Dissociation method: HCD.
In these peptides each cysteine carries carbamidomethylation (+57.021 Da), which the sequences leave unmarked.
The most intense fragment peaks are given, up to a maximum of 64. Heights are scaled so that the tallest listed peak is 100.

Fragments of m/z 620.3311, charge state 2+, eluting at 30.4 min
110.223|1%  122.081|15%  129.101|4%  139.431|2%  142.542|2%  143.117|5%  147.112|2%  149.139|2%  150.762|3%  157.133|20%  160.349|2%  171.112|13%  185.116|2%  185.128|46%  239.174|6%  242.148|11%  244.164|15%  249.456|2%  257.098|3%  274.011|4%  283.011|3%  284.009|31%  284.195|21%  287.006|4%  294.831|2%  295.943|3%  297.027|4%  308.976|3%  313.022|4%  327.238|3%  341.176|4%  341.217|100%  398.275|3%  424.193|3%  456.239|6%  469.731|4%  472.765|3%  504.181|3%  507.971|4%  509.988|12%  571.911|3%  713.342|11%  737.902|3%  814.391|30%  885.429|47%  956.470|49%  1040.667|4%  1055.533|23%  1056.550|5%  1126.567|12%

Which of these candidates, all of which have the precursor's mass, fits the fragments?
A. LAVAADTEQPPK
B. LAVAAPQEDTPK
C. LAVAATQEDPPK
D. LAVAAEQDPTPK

LAVAATQEDPPK, listed as C. b and y ions matched in the spectrum: 10 for A, 9 for B, 12 for C and 9 for D.

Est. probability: 99%
Peaks accounted for:
129.101 y1-H2O
143.117 int AV-CO
147.112 y1
157.133 a2
171.112 int AV
185.128 b2
242.148 int AVA
244.164 y2
284.195 b3
341.217 y3
456.239 y4
469.731 y9-H2O²⁺
713.342 y6
814.391 y7
885.429 y8
956.470 y9
1055.533 y10
1126.567 y11